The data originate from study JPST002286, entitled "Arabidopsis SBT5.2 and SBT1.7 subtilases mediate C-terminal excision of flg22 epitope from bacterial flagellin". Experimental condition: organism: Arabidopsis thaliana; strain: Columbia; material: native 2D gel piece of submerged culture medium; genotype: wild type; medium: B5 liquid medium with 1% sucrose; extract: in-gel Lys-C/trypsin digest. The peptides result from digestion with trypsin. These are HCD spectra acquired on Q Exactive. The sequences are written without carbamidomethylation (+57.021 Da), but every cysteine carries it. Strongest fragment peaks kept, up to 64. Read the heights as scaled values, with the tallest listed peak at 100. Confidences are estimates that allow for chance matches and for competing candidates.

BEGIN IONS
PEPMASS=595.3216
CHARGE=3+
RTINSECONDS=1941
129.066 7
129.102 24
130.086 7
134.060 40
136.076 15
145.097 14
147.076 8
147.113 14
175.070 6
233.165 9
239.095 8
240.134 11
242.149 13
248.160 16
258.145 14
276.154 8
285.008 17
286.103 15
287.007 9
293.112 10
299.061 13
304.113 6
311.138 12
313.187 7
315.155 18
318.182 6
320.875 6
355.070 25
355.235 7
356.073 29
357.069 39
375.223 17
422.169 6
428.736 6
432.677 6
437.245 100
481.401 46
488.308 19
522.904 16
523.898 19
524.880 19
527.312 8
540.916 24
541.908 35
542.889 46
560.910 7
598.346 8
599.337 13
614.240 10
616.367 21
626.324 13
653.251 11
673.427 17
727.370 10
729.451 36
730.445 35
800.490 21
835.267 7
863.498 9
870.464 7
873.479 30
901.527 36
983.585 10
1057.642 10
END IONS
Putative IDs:
1. SSEYFIGVTAIQIVEK (very high)
Elemental formula: C82H130N18O26; Cleavages seen: 12 of 15; Residues the ladder does not order: Y4-F5, G7-V8
Fragment assignments: {"y1-H2O": 129.10, "y1-NH3": 130.09, "immonium Y": 136.08, "a2": 147.08, "y1": 147.11, "b2": 175.07, "y2-H2O": 258.15, "y2": 276.15, "b3-H2O": 286.10, "b3": 304.11, "AIQ internal": 313.19, "FIG internal": 318.18, "IQI internal": 355.24, "y3": 375.22, "y4": 488.31, "y5-H2O": 598.35, "y5-NH3": 599.34, "b5": 614.24, "y5": 616.37, "y6": 729.45, "y7": 800.49, "y8": 901.53, "y9-NH3": 983.59, "y10": 1057.64}